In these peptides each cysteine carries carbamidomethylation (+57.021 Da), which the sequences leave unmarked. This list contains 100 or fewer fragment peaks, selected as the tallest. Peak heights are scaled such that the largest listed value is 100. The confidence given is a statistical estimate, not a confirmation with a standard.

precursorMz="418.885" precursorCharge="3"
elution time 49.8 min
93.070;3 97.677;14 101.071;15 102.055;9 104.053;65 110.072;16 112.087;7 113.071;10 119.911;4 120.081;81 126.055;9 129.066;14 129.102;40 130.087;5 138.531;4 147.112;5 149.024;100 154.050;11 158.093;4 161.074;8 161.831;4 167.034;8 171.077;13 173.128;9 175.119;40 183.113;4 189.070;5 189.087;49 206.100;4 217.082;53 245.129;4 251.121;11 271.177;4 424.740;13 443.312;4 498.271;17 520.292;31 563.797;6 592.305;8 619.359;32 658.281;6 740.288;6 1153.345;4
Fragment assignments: 175.119: y1 +R, 424.740: y6²⁺, 498.271: y7²⁺ +F, 563.797: y8²⁺ +M, 592.305: y9²⁺ +G, 129.066: b2 +AG, 158.093: y1-NH3, 101.071: a2, 102.055: imm(E), 104.053: imm(M), 112.087: imm(R-NH3), 120.081: imm(F)
Ranking:
#1 AGMFPEKYRR - confident
Theoretical neutral mass: 1253.6339 Da
Explained intensity: 37%
Bond coverage: 5 of 9
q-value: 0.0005
Order taken from the database: P5-R9

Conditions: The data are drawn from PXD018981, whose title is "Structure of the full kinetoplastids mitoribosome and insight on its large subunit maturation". The study's record names Leishmania tarentolae and Trypanosoma cruzi cruzi. For digestion, trypsin was used. Acquired on Q Exactive with HCD.